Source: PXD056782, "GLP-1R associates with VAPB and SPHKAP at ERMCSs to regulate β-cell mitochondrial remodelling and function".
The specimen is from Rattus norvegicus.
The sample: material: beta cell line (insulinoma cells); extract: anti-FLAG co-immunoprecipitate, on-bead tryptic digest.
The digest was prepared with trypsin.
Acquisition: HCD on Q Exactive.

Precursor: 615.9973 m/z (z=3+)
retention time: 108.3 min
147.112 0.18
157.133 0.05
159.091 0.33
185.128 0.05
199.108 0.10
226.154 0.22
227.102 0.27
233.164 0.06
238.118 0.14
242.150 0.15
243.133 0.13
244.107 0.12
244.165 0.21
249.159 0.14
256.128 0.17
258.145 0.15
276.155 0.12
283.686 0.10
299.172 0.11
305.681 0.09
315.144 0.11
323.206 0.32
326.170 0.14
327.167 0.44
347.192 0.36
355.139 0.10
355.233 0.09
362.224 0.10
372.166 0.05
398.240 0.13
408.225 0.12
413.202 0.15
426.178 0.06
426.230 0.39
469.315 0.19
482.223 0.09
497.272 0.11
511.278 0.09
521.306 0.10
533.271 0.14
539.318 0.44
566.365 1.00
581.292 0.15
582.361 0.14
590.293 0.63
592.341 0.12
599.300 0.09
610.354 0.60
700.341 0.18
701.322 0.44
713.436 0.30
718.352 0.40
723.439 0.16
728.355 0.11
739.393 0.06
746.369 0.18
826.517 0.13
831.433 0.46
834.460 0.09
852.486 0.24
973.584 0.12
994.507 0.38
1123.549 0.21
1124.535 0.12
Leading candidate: PSAAVLALEYLQGWAEK
Conf.: secure
Mods: none; Molecular formula: C86H132N20O25; Intensity explained: 59%; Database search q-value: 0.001; Protein: Cholesin (Chlsn, Q5I0E3); Location: 95-111; Taxon: Rattus norvegicus; Observed mass: 1844.970 Da; Residues whose order the peaks leave open: P1-A3
Peak annotations: y1 +K at 147.112 | y2 +E at 276.155 | y3 +A at 347.192 | y4 +W at 533.271 | y5 +G at 590.293 | y6 +Q at 718.352 | y7 +L at 831.433 | y9 +EY at 1123.549 | b3 +PSA at 256.128 | b4 +A at 327.167 | b5 +V at 426.230 | b6 +L at 539.318 | b7 +A at 610.354 | b8 +L at 723.439 | b9 +E at 852.486 | y2-18 at 258.145 | y6-18 at 700.341 | y6-17 at 701.322 | b3-18 at 238.118 | b5-18 at 408.225 | b6-18 at 521.306 | b7-18 at 592.341 | a4 at 299.172 | a5 at 398.240 | a7 at 582.361 | internal-LA-28 at 157.133 | internal-LA at 185.128 | internal-LQ at 242.150 | internal-LE at 243.133 | internal-GW at 244.107 | internal-GWA at 315.144 | internal-AAVL at 355.233 | internal-QGW at 372.166 | immonium W at 159.091